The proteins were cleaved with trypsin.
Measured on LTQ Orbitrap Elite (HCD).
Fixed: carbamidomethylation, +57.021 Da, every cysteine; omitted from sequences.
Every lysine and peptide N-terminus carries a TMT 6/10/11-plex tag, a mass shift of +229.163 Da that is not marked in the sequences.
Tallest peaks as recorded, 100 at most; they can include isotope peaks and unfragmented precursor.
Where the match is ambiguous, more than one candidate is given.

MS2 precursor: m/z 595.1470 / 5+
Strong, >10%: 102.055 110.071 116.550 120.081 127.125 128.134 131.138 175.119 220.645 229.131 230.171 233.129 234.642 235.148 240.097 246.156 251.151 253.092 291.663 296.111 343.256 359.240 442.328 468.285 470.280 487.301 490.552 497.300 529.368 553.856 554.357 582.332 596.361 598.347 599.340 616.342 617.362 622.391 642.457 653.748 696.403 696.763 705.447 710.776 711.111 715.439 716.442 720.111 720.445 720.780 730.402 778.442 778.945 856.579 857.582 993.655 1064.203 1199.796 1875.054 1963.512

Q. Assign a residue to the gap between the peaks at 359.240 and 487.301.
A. The two peaks differ by 128.061; this matches glutamine (Q), residue mass 128.059.

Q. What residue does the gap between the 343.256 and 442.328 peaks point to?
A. The gap is 99.072, which matches valine (V), residue mass 99.068.

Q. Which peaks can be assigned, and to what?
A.
- 102.055: immonium E
- 110.071: immonium H
- 127.125: tag reporter
- 128.134: tag reporter
- 131.138: tag reporter
- 175.119: y1
- 229.131: y2-NH3
- 230.171: tag ion
- 246.156: y2
- 251.151: int(HL)
- 253.092: int(DH)
- 343.256: b1
- 359.240: y3
- 442.328: b2
- 470.280: y4-NH3
- 487.301: y4
- 497.300: b7 2+
- 529.368: b3
- 553.856: b8 2+
- 554.357: b8 2+ isotope
- 598.347: y5-H2O
- 599.340: y5-NH3
- 616.342: y5
- 622.391: b9 2+
- 642.457: b4
- 696.403: b14 3+
- 715.439: y6
- 716.442: y6 isotope
- 720.111: b15 3+
- 720.445: b15 3+ isotope
- 720.780: b15 3+ 2nd isotope

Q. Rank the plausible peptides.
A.
- LVSLVDHLHLEKDEAVVEQIAR (0.99)